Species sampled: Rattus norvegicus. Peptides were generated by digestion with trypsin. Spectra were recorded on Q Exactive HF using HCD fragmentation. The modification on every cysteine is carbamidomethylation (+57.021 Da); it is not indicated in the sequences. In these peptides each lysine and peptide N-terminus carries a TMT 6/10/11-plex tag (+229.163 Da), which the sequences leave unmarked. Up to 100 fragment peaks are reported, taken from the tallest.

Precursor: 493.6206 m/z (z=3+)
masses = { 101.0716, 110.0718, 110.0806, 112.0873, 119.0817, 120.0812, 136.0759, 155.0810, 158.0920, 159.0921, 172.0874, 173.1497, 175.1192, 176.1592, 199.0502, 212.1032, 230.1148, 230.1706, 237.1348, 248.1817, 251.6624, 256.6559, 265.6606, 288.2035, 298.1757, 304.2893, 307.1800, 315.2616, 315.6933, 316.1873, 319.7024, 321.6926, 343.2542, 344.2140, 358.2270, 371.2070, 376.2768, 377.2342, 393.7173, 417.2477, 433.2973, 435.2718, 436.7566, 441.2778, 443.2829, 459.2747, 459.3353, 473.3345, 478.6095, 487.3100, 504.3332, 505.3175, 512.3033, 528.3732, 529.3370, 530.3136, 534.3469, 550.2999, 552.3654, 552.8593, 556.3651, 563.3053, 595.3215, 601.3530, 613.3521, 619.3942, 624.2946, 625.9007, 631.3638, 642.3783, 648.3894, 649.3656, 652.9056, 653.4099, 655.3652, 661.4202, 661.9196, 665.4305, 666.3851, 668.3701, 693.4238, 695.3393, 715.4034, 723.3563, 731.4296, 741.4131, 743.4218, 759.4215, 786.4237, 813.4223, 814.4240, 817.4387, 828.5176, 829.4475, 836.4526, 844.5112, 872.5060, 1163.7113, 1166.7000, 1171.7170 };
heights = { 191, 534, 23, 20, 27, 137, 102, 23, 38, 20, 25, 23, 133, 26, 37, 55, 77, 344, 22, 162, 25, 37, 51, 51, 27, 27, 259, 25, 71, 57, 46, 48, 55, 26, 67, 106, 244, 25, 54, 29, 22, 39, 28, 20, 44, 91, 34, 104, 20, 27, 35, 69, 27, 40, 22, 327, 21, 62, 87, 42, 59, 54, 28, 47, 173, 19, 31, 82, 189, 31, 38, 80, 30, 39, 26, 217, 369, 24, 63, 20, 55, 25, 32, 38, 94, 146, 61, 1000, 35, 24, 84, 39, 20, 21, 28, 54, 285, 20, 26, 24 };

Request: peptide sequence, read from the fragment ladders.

Precursor m/z = 493.6206, charge = 3+, neutral mass = 1477.840 Da.

y series (read from the C-terminus; start 19.018, water plus a proton):
y1 175.1192: +156.1014 = R
y2 288.2035: +113.0843 = L/I
y3 435.2718: +147.0683 = F
y4 550.2999: +115.0281 = D
y5 649.3656: +99.0657 = V
y6 786.4237: +137.0581 = H
Remaining mass between the last y ion and MH+: 692.42 = a gap of unknown composition

b-ion series, N-terminus onward, starting at 1.007 (a proton):
b2 443.2829: +442.2756 = maybe G + R, or N + V, after taking off the terminal +229.16; order not shown
b3 556.3651: +113.0822 = L/I
b4 693.4238: +137.0587 = H

Combined: [gap 442.2756]LHHVDFLR. These steps give only the mass of each gap. Mass does not tell L from I, so L stands for either.

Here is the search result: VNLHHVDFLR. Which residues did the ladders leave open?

[TMT6plex]-VN weighs 442.274, for the gap of 442.2756.
Its calculated mass is 1477.836 Da, and the precursor gives 1477.840.

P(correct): 99%
Fragment ions: 110.0718: imm. H | 112.0873: imm. R-NH3 | 120.0812: imm. F | 158.0920: y1-NH3+ | 175.1192: y1+ | 230.1706: tag ion | 288.2035: y2+ | 393.7173: y6++ | 435.2718: y3+ | 443.2829: b2+ | 528.3732: a3+ | 550.2999: y4+ | 556.3651: b3+ | 631.3638: y5-H2O+ | 649.3656: y5+ | 665.4305: a4+ | 693.4238: b4+ | 786.4237: y6+